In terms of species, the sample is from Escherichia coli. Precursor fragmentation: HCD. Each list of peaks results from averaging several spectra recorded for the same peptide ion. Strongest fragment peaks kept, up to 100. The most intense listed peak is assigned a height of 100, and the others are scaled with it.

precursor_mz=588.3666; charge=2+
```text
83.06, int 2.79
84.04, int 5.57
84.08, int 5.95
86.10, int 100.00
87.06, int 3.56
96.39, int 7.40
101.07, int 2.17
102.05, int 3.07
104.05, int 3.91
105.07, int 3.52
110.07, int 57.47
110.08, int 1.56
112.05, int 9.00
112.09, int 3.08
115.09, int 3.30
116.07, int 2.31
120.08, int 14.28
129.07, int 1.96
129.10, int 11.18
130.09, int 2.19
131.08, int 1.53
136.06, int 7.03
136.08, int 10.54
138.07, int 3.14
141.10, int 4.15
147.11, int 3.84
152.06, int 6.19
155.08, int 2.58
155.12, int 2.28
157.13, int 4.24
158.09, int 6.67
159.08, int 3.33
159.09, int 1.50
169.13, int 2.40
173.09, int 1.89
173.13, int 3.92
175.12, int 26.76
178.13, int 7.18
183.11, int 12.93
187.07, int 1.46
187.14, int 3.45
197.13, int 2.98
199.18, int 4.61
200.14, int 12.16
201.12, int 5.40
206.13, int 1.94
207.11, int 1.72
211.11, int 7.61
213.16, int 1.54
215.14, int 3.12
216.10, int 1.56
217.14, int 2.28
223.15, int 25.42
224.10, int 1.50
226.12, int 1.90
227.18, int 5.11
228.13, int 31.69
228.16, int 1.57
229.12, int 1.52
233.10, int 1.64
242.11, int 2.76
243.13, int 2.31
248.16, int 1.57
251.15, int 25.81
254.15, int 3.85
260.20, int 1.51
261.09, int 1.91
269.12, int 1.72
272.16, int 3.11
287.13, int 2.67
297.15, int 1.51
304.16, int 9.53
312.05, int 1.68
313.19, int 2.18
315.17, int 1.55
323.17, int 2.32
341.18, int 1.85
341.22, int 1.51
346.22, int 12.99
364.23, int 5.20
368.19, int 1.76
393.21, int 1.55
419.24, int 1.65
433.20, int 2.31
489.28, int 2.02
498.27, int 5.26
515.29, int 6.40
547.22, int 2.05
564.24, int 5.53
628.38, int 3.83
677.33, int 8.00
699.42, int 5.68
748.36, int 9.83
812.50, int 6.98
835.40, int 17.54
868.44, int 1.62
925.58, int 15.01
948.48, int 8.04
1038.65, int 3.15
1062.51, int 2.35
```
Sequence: HLLLALPGSVR
Confidence: 99%
Modifications: none
Molecular formula: C54H94N16O13
Matched intensity: 49%
Bonds covered: 7 of 10
Order not shown by the fragments: P7-V10
Fragment ions: {"imm(L/I)": 86.10, "imm(H)": 110.07, "imm(R-NH3)": 112.09, "PG internal": 155.08, "y1-NH3": 158.09, "y1": 175.12, "LL-CO internal": 199.18, "a2": 223.15, "PGS-H2O internal": 224.10, "LL internal": 227.18, "PGS internal": 242.11, "b2": 251.15, "PGSV internal": 341.18, "b3-H2O": 346.22, "b3": 364.23, "y5-NH3": 498.27, "y5": 515.29, "y6": 628.38, "y7": 699.42, "y8": 812.50, "y9": 925.58, "y10": 1038.65}